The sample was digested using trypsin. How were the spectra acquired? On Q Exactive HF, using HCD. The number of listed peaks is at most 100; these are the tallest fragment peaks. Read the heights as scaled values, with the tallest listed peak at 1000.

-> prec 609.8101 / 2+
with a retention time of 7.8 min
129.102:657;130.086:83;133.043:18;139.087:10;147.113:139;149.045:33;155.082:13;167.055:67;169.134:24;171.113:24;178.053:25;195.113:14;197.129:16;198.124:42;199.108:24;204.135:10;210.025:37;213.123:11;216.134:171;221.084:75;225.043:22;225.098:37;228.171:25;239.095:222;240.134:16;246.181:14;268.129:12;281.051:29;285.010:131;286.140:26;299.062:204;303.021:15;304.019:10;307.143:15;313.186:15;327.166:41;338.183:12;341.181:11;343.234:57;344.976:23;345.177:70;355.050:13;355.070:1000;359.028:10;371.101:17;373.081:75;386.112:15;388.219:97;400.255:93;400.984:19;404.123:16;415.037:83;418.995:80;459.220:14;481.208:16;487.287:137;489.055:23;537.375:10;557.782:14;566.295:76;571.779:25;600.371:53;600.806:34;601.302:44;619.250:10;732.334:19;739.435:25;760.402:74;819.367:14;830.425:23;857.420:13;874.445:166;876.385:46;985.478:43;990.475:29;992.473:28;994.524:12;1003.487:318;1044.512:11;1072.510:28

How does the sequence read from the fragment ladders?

The precursor at m/z 609.8101, charge 2+, has a neutral mass of 1217.606 Da.

The y ladder begins at 19.018 (water plus a proton) and is read from the C-terminus:
y1 147.113: +128.095 = K
y2 246.181: +99.068 = V
y3 343.234: +97.053 = P
y4 400.255: +57.021 = G
y5 487.287: +87.032 = S
y6 600.371: +113.084 = L/I
y7 760.402: +160.031 = C(+57.02)
y8 874.445: +114.043 = N
y9 1003.487: +129.042 = E
MH+ exceeds the last y ion by 215.13, corresponding to possibly K + S (order not shown)

b ladder as read from the N-terminus, with a proton (1.007) as the base:
b2 216.134: +215.127 = possibly K + S (order not shown)
b3 345.177: +129.043 = E
b4 459.220: +114.043 = N
b5 619.250: +160.030 = C(+57.02)
b6 732.334: +113.084 = L/I
b7 819.367: +87.033 = S
b8 876.385: +57.018 = G
b10 1072.510: +196.125 = possibly P + V (order not shown)
Last b ion to MH+ minus water: 128.09 = K

Result: <215.127>ENC(cam)LSGPVK, incomplete where a mass is shown. Read L as L or I.

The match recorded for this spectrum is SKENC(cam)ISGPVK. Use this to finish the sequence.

The gap of 215.127 is SK, calculated 215.127.
Calculated mass 1217.607 Da; observed 1217.606 Da.

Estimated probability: 0.99
Fragment assignments: 129.102 [y1-H2O]; 1003.487 [y9]; 216.134 [b2]; 874.445 [y8]; 147.113 [y1]; 487.287 [y5]; 400.255 [y4]; 130.086 [y1-NH3]; 566.295 [y10 2+]; 760.402 [y7]; 345.177 [b3]; 343.234 [y3]; 600.371 [y6]; 876.385 [b8]; 601.302 [parent-NH3 2+]; 985.478 [y9-H2O]; 198.124 [b2-H2O]; 327.166 [b3-H2O]; 600.806 [parent-H2O 2+]; 1072.510 [b10]; 228.171 [y2-H2O]; 199.108 [b2-NH3]; 732.334 [b6]; 133.043 [immonium C(cam)]; 404.123 [int. ENC(cam)]; 386.112 [int. ENC(cam)-H2O]; 557.782 [y10-NH3 2+]; 459.220 [b4]; 246.181 [y2]; 819.367 [b7]; 857.420 [y8-NH3]; 1044.512 [a10]; 341.181 [int. SGPV]; 619.250 [b5]